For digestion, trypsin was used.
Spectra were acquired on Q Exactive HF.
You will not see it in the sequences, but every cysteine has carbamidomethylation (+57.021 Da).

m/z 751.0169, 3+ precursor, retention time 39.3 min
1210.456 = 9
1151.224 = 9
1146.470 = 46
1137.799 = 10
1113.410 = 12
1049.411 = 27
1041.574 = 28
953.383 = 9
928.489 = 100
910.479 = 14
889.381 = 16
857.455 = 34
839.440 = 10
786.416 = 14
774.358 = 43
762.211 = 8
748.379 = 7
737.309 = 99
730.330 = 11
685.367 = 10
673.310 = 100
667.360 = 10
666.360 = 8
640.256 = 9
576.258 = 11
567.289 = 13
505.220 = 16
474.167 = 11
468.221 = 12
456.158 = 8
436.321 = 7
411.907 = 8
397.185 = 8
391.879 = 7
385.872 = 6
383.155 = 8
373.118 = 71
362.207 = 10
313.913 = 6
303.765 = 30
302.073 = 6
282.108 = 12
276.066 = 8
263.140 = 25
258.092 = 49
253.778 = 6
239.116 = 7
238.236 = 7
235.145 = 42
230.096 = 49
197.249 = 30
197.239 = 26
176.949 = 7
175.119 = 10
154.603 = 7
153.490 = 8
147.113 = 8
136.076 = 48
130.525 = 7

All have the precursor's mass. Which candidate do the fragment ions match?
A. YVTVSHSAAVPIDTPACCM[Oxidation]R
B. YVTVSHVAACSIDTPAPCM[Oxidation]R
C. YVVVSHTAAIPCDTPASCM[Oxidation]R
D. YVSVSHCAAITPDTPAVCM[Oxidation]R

YVVVSHTAAIPCDTPASCM[Oxidation]R, labeled C. Matched b and y ions per candidate: 2 for A, 5 for B, 13 for C and 2 for D.

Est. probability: 99%
Assignments: y6-CH4SO+ = 673.310 | b9+ = 928.489 | y6+ = 737.309 | internal PCD = 373.118 | Y immonium = 136.076 | y10-CH4SO+ = 1146.470 | y7-CH4SO+ = 774.358 | a2+ = 235.145 | b8+ = 857.455 | b10+ = 1041.574 | y9-CH4SO+ = 1049.411 | b2+ = 263.140 | y4-CH4SO+ = 505.220 | y8-CH4SO+ = 889.381 | b9-H2O+ = 910.479 | b7+ = 786.416 | y9+ = 1113.410 | internal PCDT = 474.167 | y5-CH4SO+ = 576.258 | b6-H2O+ = 667.360 | b6+ = 685.367 | b3+ = 362.207 | y1+ = 175.119 | b8-H2O+ = 839.440 | y5+ = 640.256 | y8+ = 953.383 | y10+ = 1210.456 | internal SHTA = 397.185